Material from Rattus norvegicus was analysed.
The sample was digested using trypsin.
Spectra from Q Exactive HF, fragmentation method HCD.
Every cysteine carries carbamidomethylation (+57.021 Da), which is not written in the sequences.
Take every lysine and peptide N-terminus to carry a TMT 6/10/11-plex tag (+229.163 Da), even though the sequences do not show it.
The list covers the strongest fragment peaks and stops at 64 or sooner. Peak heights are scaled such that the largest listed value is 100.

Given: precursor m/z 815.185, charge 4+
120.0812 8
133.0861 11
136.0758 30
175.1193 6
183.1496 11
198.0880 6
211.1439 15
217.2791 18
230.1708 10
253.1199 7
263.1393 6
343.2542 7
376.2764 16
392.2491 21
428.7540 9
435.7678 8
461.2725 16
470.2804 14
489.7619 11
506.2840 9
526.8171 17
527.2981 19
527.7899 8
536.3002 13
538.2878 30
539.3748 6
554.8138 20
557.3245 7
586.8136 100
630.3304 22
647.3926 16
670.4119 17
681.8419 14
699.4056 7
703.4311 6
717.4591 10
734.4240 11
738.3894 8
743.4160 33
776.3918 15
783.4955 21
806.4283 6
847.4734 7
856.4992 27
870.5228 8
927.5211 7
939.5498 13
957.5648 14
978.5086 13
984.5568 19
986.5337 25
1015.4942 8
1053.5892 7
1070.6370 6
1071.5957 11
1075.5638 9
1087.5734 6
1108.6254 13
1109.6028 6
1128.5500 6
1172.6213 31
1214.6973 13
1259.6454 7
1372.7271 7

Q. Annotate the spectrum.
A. y1 at 376.28, y4 at 647.39, y5 at 734.42, y7 at 978.51, y7(2+) at 489.76, y8 at 1075.56, y8(2+) at 538.29, y9 at 1172.62, y9(2+) at 586.81, b4 at 630.33, b5 at 743.42, b6 at 856.50, b7 at 984.56, b8 at 1071.60, b10 at 1259.65, b11 at 1372.73, y8-CH4SO(2+) at 506.28, y9-CH4SO at 1108.63, y9-CH4SO(2+) at 554.81, b8-H2O at 1053.59, int PI-CO at 183.15, int PI at 211.14, cleaved tag at 230.17

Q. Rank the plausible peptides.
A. EAEALLQSMGLTTDSPIVPPPM[Oxidation]SPSSK - confident

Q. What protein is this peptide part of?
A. Isoform 2B of Cytoplasmic dynein 1 intermediate chain 2 (Dync1i2, Q62871-2), residues 59 to 85 (shared; other genes: 2).

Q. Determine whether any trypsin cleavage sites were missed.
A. No site was missed.

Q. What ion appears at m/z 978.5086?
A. m/z 978.5086 represents y7, namely the last 7 residues (PMSPSSK), charge 1+.

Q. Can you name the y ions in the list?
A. y1, y4, y5, y7, y8 and y9.